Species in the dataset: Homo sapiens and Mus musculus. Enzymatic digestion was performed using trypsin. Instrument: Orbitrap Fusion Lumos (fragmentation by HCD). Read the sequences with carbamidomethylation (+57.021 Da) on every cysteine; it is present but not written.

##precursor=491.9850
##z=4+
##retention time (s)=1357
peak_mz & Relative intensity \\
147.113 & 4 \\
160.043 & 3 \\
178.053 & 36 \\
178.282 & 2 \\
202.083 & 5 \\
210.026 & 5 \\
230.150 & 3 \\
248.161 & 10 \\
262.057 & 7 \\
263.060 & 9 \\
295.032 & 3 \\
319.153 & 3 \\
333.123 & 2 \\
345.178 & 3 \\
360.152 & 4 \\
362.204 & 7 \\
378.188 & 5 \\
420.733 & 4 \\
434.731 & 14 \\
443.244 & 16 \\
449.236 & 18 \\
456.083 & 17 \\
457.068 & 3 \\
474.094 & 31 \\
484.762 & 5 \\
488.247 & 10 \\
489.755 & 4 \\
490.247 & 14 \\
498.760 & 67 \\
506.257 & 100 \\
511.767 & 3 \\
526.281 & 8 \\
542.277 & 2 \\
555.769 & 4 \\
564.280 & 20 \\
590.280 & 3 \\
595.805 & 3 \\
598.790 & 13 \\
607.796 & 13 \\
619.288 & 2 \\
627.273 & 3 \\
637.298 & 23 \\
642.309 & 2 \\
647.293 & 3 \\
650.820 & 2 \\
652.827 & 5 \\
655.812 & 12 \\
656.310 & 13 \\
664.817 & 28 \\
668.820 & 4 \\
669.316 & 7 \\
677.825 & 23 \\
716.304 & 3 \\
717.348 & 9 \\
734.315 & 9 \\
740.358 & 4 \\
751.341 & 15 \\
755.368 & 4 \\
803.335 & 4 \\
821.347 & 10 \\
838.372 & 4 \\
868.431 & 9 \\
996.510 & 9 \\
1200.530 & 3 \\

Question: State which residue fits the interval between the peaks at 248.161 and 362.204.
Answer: That is a gap of 114.043, so it matches asparagine (N) (residue mass 114.043).

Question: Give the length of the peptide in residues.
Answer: It has 17 residues.

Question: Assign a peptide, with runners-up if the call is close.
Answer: KPDREEIQMSNMGSNTK
Certainty: confident

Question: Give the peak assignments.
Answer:
147.113  y1
202.083  internal SN
230.150  y2-H2O
248.161  y2
319.153  y6(2+)
333.123  internal MSN
345.178  y3-NH3
360.152  internal GSNT
362.204  y3
378.188  b6(2+)
434.731  b7(2+)
449.236  y4
488.247  y5-H2O
489.755  b8-H2O(2+)
490.247  b8-NH3(2+)
498.760  b8(2+)
506.257  y5
555.769  b9-NH3(2+)
564.280  b9(2+)
598.790  b10-H2O(2+)
607.796  b10(2+)
619.288  y6-H2O
627.273  internal PDREE
637.298  y6
655.812  b11-H2O(2+)
656.310  b11-NH3(2+)
664.817  b11(2+)
734.315  y7-NH3
740.358  internal PDREEI
751.341  y7
755.368  b6
821.347  y8-NH3
838.372  y8
996.510  b8

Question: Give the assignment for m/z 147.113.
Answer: m/z 147.113 is labelled y1, which refers to the last residue (K), charge 1+.